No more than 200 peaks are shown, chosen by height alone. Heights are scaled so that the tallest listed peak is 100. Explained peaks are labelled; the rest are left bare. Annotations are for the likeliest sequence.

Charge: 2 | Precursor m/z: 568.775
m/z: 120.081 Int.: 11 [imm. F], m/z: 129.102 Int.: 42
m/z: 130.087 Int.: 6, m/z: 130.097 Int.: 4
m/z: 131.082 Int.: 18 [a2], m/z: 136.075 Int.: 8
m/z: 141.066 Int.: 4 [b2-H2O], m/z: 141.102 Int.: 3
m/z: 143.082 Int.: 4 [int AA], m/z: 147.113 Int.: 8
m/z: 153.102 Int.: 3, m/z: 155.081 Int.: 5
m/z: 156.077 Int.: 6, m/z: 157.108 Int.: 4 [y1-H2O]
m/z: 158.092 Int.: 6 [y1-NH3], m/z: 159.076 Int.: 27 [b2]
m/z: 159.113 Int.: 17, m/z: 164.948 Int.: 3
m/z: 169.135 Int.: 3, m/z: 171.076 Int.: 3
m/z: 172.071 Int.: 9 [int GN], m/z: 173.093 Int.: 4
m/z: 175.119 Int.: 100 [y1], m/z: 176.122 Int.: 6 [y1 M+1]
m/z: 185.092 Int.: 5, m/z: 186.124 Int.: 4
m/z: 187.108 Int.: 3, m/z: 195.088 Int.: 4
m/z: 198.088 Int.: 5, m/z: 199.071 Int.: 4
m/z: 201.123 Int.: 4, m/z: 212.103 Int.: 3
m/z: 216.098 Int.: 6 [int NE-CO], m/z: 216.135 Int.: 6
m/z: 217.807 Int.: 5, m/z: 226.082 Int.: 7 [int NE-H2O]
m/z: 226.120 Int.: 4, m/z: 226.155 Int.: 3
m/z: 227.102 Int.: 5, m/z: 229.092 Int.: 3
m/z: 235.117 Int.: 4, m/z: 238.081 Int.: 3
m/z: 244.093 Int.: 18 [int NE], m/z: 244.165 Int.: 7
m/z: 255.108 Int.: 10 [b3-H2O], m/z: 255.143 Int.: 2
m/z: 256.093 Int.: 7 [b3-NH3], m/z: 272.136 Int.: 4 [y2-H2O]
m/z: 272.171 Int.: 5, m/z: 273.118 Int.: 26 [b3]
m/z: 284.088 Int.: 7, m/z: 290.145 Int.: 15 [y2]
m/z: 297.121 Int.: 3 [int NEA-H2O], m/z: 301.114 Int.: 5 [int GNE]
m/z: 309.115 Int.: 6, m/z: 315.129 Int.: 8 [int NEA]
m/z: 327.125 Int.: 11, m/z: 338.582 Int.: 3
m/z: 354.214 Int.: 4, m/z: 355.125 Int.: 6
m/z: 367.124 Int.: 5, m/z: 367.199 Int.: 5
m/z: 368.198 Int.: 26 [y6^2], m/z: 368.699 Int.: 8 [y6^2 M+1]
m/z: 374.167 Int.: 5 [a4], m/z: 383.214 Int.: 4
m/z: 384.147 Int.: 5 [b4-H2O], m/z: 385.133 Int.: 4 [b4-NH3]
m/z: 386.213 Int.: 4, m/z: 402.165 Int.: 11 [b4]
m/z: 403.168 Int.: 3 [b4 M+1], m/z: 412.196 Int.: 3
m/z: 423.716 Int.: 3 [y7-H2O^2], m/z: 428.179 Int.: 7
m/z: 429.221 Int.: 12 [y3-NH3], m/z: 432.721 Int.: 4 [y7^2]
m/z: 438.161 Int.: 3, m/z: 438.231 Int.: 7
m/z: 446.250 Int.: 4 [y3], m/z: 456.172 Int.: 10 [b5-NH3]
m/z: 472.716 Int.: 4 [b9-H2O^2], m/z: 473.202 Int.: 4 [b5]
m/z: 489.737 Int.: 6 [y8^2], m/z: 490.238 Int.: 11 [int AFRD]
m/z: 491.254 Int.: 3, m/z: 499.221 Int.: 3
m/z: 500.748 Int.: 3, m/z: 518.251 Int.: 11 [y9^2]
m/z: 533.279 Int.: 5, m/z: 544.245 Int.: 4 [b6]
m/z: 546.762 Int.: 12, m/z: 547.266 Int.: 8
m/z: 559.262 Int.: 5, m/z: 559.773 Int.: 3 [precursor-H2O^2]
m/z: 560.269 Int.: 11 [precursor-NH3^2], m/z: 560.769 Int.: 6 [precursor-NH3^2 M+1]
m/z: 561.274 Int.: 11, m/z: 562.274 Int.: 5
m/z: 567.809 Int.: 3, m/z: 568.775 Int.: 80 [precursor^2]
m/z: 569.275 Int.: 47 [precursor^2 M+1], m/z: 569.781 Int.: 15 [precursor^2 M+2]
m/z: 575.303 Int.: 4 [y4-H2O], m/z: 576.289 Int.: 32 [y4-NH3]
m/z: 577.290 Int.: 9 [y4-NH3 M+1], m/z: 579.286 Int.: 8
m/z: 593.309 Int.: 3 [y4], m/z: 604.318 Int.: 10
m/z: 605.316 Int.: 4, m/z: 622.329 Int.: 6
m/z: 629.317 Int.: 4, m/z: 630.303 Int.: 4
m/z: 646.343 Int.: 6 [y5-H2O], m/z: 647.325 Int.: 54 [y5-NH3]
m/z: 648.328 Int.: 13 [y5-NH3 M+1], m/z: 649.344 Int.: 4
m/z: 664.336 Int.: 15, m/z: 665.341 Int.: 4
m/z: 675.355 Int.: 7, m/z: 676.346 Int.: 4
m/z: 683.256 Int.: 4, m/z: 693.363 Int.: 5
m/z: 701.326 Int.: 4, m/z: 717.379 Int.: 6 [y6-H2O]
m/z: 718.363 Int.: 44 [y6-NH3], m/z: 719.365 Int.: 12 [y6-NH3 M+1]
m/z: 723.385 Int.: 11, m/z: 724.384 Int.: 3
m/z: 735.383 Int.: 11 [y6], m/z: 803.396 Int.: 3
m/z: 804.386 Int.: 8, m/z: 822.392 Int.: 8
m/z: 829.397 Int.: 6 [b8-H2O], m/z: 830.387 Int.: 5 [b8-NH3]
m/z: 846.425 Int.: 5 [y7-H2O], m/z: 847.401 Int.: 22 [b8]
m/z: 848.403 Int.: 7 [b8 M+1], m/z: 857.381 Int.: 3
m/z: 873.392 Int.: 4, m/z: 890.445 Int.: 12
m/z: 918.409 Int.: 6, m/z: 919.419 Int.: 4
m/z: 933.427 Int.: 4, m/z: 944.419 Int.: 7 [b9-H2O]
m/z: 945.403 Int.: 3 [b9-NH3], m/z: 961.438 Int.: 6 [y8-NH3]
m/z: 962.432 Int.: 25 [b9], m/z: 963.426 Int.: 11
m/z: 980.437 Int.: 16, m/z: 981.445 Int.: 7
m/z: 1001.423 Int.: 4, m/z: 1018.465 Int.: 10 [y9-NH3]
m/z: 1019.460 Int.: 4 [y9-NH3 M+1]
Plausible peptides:
1. TGNEAAFRDR [99%]
Modifications: none | Formula: C46H73N17O17 | Monoisotopic mass: 1135.5370 Da | Backbone bonds with an ion: 9 of 9 | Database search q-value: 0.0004 | Specificity: one end was not made by the enzyme | Residues whose order the peaks leave open: none

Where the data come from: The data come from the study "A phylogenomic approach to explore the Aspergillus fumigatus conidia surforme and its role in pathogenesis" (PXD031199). Sample details: material: conidial surface peptides (trypsin shaving); medium: potato dextrose agar. For digestion, trypsin was used. Data were collected on Q Exactive HF.